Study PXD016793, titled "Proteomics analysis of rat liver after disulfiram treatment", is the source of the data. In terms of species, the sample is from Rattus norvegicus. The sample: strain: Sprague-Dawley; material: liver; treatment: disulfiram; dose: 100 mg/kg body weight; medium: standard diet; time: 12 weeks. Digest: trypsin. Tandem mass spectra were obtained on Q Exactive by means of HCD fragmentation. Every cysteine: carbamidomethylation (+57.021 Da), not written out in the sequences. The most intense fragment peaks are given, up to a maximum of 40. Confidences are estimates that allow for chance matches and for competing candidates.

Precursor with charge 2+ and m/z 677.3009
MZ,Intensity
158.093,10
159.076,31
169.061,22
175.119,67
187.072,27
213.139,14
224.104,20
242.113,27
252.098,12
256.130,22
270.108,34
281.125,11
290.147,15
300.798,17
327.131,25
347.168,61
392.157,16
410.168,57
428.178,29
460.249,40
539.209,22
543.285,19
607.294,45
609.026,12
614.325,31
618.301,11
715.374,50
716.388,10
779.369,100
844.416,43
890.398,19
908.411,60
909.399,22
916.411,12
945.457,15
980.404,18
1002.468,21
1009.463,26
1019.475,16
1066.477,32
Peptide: EGTGTETAM[+15.9949]IGDR
Probability: 0.99
Lower-ranked matches: n/a
Modified residues: oxidation on M9; Molecular formula: C52H88N16O24S; Precursor mass error: -0.4 ppm; Explained intensity: 70%; Protein match: Peptidyl-prolyl cis-trans isomerase FKBP4 (Fkbp4, Q9QVC8)
Marked peaks: {"158.093": "y1-NH3", "159.076": "a2", "169.061": "b2-H2O", "175.119": "y1", "187.072": "b2", "270.108": "b3-H2O", "290.147": "y2", "327.131": "b4-H2O", "347.168": "y3", "428.178": "b5-H2O", "460.249": "y4", "543.285": "y5-CH4SO", "607.294": "y5", "614.325": "y6-CH4SO", "715.374": "y7-CH4SO", "779.369": "y7", "844.416": "y8-CH4SO", "890.398": "y8-H2O", "908.411": "y8", "945.457": "y9-CH4SO", "1009.463": "y9", "1066.477": "y10"}